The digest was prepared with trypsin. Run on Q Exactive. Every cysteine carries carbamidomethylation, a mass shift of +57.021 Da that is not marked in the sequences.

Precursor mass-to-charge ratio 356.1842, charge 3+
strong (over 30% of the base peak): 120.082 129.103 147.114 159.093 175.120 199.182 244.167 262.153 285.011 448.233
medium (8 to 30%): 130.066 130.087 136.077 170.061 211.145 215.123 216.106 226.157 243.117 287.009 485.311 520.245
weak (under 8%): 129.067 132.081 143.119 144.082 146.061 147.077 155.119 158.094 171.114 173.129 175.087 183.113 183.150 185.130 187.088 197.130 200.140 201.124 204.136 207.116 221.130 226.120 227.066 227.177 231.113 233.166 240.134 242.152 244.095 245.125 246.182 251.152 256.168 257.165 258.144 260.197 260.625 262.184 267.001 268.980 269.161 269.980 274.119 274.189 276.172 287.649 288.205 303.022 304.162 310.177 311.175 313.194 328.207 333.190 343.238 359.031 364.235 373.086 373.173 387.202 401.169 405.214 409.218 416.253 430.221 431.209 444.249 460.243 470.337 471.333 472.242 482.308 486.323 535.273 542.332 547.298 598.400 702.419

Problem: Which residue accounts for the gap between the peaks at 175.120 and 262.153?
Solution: The step is 87.033; serine (S) has residue mass 87.032 and matches it.

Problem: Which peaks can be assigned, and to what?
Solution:
m/z 120.082: imm. F
m/z 158.094: y1-NH3
m/z 159.093: imm. W
m/z 175.120: y1
m/z 216.106: y3-NH3 2+
m/z 245.125: y2-NH3
m/z 260.625: b4 2+
m/z 262.153: y2
m/z 276.172: b2
m/z 373.173: internal KED
m/z 387.202: b3-H2O
m/z 405.214: b3
m/z 430.221: y3-H2O
m/z 431.209: y3-NH3
m/z 448.233: y3
m/z 460.243: y7 2+
m/z 472.242: internal KEDV
m/z 520.245: b4
m/z 547.298: y4

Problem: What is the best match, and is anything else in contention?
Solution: FKEDVWSR 0.99

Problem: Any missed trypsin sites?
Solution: Yes, 1: after K2.